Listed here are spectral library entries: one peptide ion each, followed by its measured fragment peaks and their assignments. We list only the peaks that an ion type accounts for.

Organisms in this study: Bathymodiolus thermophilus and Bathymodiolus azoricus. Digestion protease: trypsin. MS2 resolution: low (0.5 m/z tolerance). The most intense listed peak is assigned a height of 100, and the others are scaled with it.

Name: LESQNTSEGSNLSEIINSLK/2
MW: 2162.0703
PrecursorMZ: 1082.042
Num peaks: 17
461.30 58 y4
656.36 20 b6-NH3
903.63 36 y8
1015.45 22 b10-H2O
1130.83 35 y10
1217.93 42 y11
1218.76 34 y11 isotope
1242.63 31 b12-H2O
1274.71 95 y12
1275.80 65 y12 isotope
1473.78 27 y14-NH3
1490.81 100 y14
1571.87 37 b15-H2O
1591.84 44 y15
1592.99 30 y15 isotope
1684.94 26 b16-H2O
1885.83 27 b18-H2O
P(correct): 99%

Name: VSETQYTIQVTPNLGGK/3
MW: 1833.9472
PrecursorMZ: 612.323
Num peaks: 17
356.23 86 y4-H2O
457.54 39 y9++
514.10 24 y10++
525.98 27 b9++
545.32 33 b5
564.76 20 y11++
585.23 100 y6
586.41 43 y6 isotope
645.84 49 y12++
686.49 60 y7
708.55 29 b6
785.48 29 y8
809.42 32 b7
825.11 20 y15++
913.59 30 y9
922.62 31 b8
1050.66 21 b9
P(correct): 99%

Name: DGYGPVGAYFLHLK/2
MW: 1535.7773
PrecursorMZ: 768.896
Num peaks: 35
260.24 4 y2
393.20 7 b4
397.40 11 y3
510.37 8 y4
561.29 5 a6
571.32 17 b6-H2O
573.07 48 y10++
589.35 8 b6
601.51 100 y11++
628.42 5 b7-H2O
646.21 6 b7
657.52 25 y5
658.48 8 y5 isotope
683.08 25 y12++
699.38 9 b8-H2O
711.54 72 y13++
759.67 31 precursor-H2O++
802.48 4 y6-H2O
820.44 54 y6
821.42 14 y6 isotope
862.37 7 b9-H2O
880.30 5 b9
891.61 13 y7
948.52 84 y8
949.53 36 y8 isotope
1009.37 6 b10-H2O
1122.56 8 b11-H2O
1140.56 6 b11
1144.66 41 y10
1145.56 15 y10 isotope
1201.71 20 y11
1202.66 14 y11 isotope
1277.56 11 b12
1278.74 7 b12 isotope
1390.69 8 b13
P(correct): 99%

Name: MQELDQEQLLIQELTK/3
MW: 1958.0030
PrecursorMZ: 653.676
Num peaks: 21
248.21 13 y2
389.35 11 b3
422.94 33 y7++
490.32 28 y4
558.40 100 b9++
614.99 98 b10++
618.47 62 y5
713.54 16 y6-H2O
731.56 70 y6
732.49 16 y6 isotope
745.38 15 b6
844.53 52 y7
845.55 30 y7 isotope
856.49 65 b14++
874.32 17 b7
1002.56 26 b8
1003.57 15 b8 isotope
1115.52 28 b9
1116.53 12 b9 isotope
1228.68 18 b10
1341.67 14 b11
P(correct): 99%